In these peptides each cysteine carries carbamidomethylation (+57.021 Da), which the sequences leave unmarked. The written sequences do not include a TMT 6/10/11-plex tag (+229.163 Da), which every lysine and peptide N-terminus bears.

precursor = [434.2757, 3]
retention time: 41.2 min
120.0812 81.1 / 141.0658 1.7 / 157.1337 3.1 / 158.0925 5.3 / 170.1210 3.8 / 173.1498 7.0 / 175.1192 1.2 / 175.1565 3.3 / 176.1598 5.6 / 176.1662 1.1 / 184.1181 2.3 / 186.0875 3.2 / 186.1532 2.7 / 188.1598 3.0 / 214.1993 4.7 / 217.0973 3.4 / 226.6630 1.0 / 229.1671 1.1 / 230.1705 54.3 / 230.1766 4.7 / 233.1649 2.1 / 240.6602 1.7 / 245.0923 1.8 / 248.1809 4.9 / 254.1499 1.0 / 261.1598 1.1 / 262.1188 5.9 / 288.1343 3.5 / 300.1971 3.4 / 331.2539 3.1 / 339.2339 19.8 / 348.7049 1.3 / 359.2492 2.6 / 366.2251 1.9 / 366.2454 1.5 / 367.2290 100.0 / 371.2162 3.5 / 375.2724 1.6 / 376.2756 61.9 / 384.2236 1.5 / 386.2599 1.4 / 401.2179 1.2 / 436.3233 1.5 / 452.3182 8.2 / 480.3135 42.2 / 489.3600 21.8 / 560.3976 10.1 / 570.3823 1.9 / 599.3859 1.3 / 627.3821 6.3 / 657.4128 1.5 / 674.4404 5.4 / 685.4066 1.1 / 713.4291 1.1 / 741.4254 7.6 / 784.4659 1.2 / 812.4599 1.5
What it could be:
1. HIFNAIK (99%)
Modifications: only the fixed ones | Mass error: -1.2 ppm | Explained intensity: 85% | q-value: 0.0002 | From protein: Rab5 GDP/GTP exchange factor (Rabgef1, Q9JM13) | Position in protein: 297-303
Marked peaks:
b1	367.2290
imm. F	120.0812
y1	376.2756
intact tag	230.1705
b2	480.3135
y2	489.3600
a1	339.2339
y3	560.3976
a2	452.3182
b4	741.4254
b3	627.3821
FN internal	262.1188
y4	674.4404
NA-CO internal	158.0925
b4(2+)	371.2162
NA internal	186.0875
y1-NH3	359.2492
b1(2+)	184.1181
IF-CO internal	233.1649
b2(2+)	240.6602
b5	812.4599
y4-NH3	657.4128
a3	599.3859
a5	784.4659
IF internal	261.1598
a4	713.4291

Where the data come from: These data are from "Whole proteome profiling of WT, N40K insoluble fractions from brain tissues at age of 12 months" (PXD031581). The sample is from Mus musculus. Recorded for this sample: run type: fraction series; material: hippocampus; time: 12 months of age; extract: RIPA-insoluble fraction (8 M urea, 2% SDS); tmt mix: wild type and N40K transgenic; fraction: 36. Peptides were produced with trypsin as the protease. Acquired on Q Exactive HF with HCD.